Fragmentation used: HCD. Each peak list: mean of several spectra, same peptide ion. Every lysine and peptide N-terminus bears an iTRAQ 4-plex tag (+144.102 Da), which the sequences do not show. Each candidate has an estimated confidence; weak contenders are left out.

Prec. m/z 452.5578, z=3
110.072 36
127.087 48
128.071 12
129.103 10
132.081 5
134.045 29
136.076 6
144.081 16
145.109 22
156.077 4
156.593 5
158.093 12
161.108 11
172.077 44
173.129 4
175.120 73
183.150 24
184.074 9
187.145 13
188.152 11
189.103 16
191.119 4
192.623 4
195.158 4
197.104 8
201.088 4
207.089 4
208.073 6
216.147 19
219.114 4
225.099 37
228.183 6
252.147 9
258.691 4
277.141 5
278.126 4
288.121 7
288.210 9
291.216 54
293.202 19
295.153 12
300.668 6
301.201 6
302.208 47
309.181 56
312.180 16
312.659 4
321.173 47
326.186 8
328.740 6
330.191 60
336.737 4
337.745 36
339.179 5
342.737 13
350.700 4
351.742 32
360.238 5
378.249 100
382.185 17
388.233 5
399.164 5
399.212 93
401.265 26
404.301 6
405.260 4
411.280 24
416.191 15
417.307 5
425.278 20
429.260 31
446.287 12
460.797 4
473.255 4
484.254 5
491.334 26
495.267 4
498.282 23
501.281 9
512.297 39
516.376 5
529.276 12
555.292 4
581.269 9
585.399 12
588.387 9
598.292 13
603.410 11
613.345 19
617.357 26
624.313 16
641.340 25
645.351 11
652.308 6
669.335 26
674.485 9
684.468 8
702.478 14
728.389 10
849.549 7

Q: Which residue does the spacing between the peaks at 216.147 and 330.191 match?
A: gap=114.044; residue=asparagine (N); residue mass=114.043

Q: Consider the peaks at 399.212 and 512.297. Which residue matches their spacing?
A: The spacing of 113.085 matches leucine or isoleucine (L/I), whose residue mass is 113.084.

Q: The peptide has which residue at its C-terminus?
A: Arginine, R.

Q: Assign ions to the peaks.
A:
- 399.212: y3
- 175.120: y1
- 330.191: b2
- 512.297: y4
- 110.072: imm H
- 429.260: b3
- 401.265: a3
- 498.282: b4-H3PO4
- 145.109: intact tag
- 216.147: b1
- 613.345: y5
- 382.185: y3-NH3
- 312.180: y2
- 158.093: y1-NH3
- 295.153: y2-NH3
- 645.351: b5-H3PO4
- 188.152: a1
- 156.593: y2++
- 495.267: y4-NH3

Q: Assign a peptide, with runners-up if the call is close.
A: ANVS[Phospho]FTISHR
Estimated probability: 0.99

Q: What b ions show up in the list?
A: b1, b2 and b3.

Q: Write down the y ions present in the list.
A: y1, y2, y3, y4 and y5.

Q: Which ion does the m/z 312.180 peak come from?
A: That's y2 at m/z 312.180, in other words the last 2 residues (HR), charge 1+.